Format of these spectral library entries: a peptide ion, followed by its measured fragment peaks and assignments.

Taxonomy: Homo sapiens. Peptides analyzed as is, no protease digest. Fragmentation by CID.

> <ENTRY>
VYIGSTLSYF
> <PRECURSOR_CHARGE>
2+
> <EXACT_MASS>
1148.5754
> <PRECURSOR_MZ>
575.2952
#Peak m/z, abundance, assignment
166.09, 22, y1
178.24, 37, 
178.25, 16, 
249.16, 22, YI-CO internal
251.10, 14, SY internal
263.14, 12, b2
277.15, 20, YI internal
283.14, 18, 
311.14, 13, y2-H2O
327.13, 6, 
329.15, 24, y2
376.22, 14, b3
408.29, 7, 
416.18, 53, y3
433.24, 7, b4
459.45, 6, 
466.16, 7, 
483.75, 7, 
484.64, 18, 
484.97, 6, 
509.27, 7, 
510.30, 7, 
520.28, 78, b5
529.27, 41, y4
530.09, 6, 
551.33, 6, 
556.74, 13, 
557.28, 69, 
557.34, 11, 
572.85, 13, 
580.10, 7, 
616.03, 8, 
621.32, 41, b6
630.31, 100, y5
639.40, 6, 
649.04, 12, 
656.71, 22, 
657.05, 16, 
657.38, 19, 
662.38, 13, 
662.71, 38, 
663.05, 27, 
686.63, 6, 
692.98, 6, 
716.40, 7, b7-H2O
717.34, 14, y6
725.95, 16, 
726.45, 23, 
734.41, 74, b7
774.36, 36, y7
776.47, 6, 
812.49, 17, 
821.44, 27, b8
822.33, 8, 
854.33, 6, 
872.34, 81, 
883.42, 14, 
886.02, 15, 
922.48, 6, 
966.49, 27, b9-H2O
983.41, 19, 
984.50, 74, b9
985.39, 37, 
985.49, 34, 
Probability correct: 99%

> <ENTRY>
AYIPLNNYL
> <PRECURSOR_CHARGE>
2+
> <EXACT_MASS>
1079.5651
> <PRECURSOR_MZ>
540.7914
#Peak m/z, abundance, assignment
151.04, 2, 
151.07, 3, 
151.08, 9, 
151.09, 17, 
151.10, 2, 
151.11, 2, 
153.21, 2, 
178.25, 20, 
184.07, 6, 
194.37, 2, 
207.11, 11, a2
221.09, 3, 
233.15, 3, 
235.11, 17, b2
278.11, 2, NY internal
295.16, 2, y2
303.17, 6, 
348.19, 37, b3
365.14, 10, 
391.16, 8, 
397.71, 2, 
409.21, 3, y3
409.29, 6, 
423.52, 2, 
439.31, 2, 
447.28, 2, 
461.74, 2, 
462.23, 2, 
469.33, 2, 
475.24, 3, 
479.23, 2, 
481.69, 2, 
495.53, 2, 
507.10, 9, 
518.24, 4, 
522.75, 3, 
523.13, 14, 
523.19, 3, 
523.25, 10, y4
523.30, 3, 
527.27, 2, 
547.47, 3, 
558.16, 2, 
558.33, 2, b5
560.40, 2, 
569.01, 2, 
569.05, 2, 
578.11, 2, 
581.39, 3, 
592.09, 2, 
602.25, 2, 
627.67, 3, 
634.25, 3, 
672.37, 6, b6
673.33, 2, 
689.32, 9, 
715.34, 19, 
733.39, 100, y6
735.30, 6, 
786.41, 3, b7
803.25, 2, 
848.38, 3, 
859.39, 2, 
949.49, 10, 
Probability correct: 99%

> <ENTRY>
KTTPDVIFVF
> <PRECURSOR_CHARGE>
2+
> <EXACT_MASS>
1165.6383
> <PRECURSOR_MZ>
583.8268
#Peak m/z, abundance, assignment
166.09, 5, y1
178.24, 10, 
178.25, 14, 
188.07, 2, 
219.15, 3, 
242.15, 5, 
247.14, 8, y2-H2O
260.16, 6, 
265.15, 10, y2
331.20, 2, b3
355.28, 7, 
370.21, 7, 
370.80, 2, 
371.19, 5, 
375.24, 5, 
383.25, 3, 
383.28, 90, 
388.22, 8, 
412.22, 12, y3
451.75, 13, b8^2+
454.28, 2, 
487.79, 5, 
492.28, 11, b9-H2O^2+
501.29, 81, b9^2+
508.73, 2, 
511.62, 2, 
518.27, 3, 
518.31, 29, 
525.31, 12, y4
541.20, 5, 
543.73, 2, 
544.74, 2, 
545.00, 3, 
545.04, 2, 
549.94, 3, 
554.02, 4, 
563.27, 9, 
563.61, 7, 
563.94, 3, 
565.75, 5, 
565.81, 2, 
567.31, 2, 
608.09, 2, 
627.33, 2, 
642.34, 15, b6
653.35, 2, 
666.41, 8, 
755.43, 37, b7
767.40, 5, 
773.84, 10, 
779.49, 26, 
784.43, 100, 
802.88, 2, 
836.45, 7, y7
873.47, 3, 
897.51, 2, 
902.50, 30, b8
907.55, 21, 
944.49, 2, 
945.48, 8, 
961.48, 2, 
1000.50, 2, 
1001.45, 2, 
1001.56, 55, b9
Probability correct: 99%

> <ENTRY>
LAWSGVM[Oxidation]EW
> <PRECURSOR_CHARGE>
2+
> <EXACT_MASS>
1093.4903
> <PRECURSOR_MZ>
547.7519
#Peak m/z, abundance, assignment
145.92, 5, 
151.09, 81, 
155.51, 6, 
162.23, 5, 
171.69, 6, 
178.25, 100, 
189.51, 7, 
216.66, 8, 
243.89, 7, 
266.38, 6, 
281.12, 7, 
300.61, 6, 
316.13, 9, y2-H2O
371.21, 10, b3
426.81, 6, 
438.66, 7, 
440.04, 7, 
441.71, 10, 
451.12, 7, 
451.21, 7, 
454.67, 27, 
458.24, 9, b4
459.10, 15, 
469.61, 7, 
481.17, 90, y3
490.64, 8, 
503.31, 12, 
507.60, 7, 
522.61, 8, 
522.65, 22, 
529.28, 10, 
529.57, 7, 
529.81, 9, 
530.03, 13, 
530.24, 12, 
530.29, 14, 
530.80, 25, 
564.66, 10, 
594.44, 9, 
606.58, 24, 
614.33, 82, b6
637.26, 14, y5
663.27, 8, 
724.30, 50, y6
761.36, 11, b7
799.41, 9, 
890.41, 15, b8
901.55, 8, 
964.43, 12, 
Probability correct: 99%

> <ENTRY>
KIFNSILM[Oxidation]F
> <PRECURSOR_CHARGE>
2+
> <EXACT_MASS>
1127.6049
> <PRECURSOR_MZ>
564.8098
#Peak m/z, abundance, assignment
151.09, 82, 
166.09, 12, y1
178.24, 12, 
178.25, 69, 
182.08, 7, 
249.12, 8, y2-CH4SO
256.01, 7, 
286.42, 6, 
310.21, 27, 
313.12, 65, y2
328.22, 10, 
365.64, 6, 
389.25, 11, b3
395.31, 5, 
407.19, 20, 
413.31, 10, 
418.23, 8, 
422.39, 6, 
426.20, 29, y3
437.23, 6, 
441.31, 27, 
458.25, 23, 
471.25, 8, 
473.26, 8, b8-H2O^2+
473.76, 74, b8-NH3^2+
474.77, 53, 
482.24, 8, 
482.27, 46, b8^2+
491.28, 8, 
499.79, 32, 
503.30, 10, b4
520.28, 18, 
523.81, 7, 
529.01, 6, 
532.81, 24, precursor-CH4SO^2+
535.16, 10, 
537.89, 9, 
538.47, 8, 
541.81, 12, 
546.56, 7, 
546.78, 22, 
547.34, 47, 
549.02, 7, 
550.30, 7, 
610.40, 26, 
626.32, 11, y5
671.31, 87, 
689.33, 12, 
703.41, 47, b6
723.49, 34, 
736.38, 7, 
740.36, 21, y6
784.39, 9, 
802.41, 18, 
816.49, 100, b7
835.45, 43, 
870.52, 42, 
887.44, 10, y7
891.50, 8, 
901.48, 8, 
915.49, 34, 
948.52, 51, 
963.53, 81, b8
1052.21, 7, 
Probability correct: 99%